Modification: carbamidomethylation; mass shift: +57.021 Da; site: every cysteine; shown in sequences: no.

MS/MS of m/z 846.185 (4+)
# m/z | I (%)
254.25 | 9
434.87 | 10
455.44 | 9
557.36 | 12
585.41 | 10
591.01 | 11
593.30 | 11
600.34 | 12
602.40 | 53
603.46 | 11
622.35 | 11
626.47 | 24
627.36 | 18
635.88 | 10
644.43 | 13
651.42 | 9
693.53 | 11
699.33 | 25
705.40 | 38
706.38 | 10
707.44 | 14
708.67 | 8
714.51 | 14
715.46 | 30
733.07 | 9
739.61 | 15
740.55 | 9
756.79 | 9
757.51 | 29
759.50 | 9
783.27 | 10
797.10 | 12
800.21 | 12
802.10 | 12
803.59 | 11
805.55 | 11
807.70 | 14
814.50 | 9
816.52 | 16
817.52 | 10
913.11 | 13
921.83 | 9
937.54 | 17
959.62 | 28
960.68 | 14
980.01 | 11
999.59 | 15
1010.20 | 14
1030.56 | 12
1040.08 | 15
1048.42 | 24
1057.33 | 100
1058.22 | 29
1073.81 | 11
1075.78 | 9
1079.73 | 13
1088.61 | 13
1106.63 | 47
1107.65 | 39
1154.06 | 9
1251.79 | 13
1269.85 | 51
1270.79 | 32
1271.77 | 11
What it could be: {"ATVVCLISDFYPGSVNVVWKADGSTINQNVK": "high"}
Modified residues: only the fixed ones
Explained intensity: 46%
Cleavages seen: 11 of 30
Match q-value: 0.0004
From protein: Ig-like domain-containing protein (JEQ12_007521, A0A836CU14)
Protein's organism: Ovis aries
Neutral mass: 3380.711 Da
Residues whose order the peaks leave open: A1-L6, P12-G13, S14-V15, N16-S24, N27-K31
Assigned peaks: 254.25 (b3-H2O+), 585.41 (y5-NH3+), 602.40 (y5+), 603.46 (y5+ isotope), 644.43 (b6+), 705.40 (y20+++), 715.46 (y6+), 757.51 (b7+), 805.55 (b15++), 816.52 (y7+), 817.52 (y7+ isotope), 959.62 (b9+), 980.01 (y18++), 1057.33 (y20++), 1088.61 (b10-H2O+), 1106.63 (b10+), 1107.65 (b10+ isotope), 1269.85 (y23++)

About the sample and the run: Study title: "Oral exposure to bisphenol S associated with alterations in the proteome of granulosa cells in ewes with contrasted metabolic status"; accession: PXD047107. The analysed material came from Ovis aries. Experimental condition: strain: Ile-de-France; material: granulosa cells from preovulatory follicles; fraction: gel band 4. Digestion was done with trypsin. Data acquired on LTQ Orbitrap Velos. Low-resolution MS/MS; allow 0.5 m/z on fragment masses.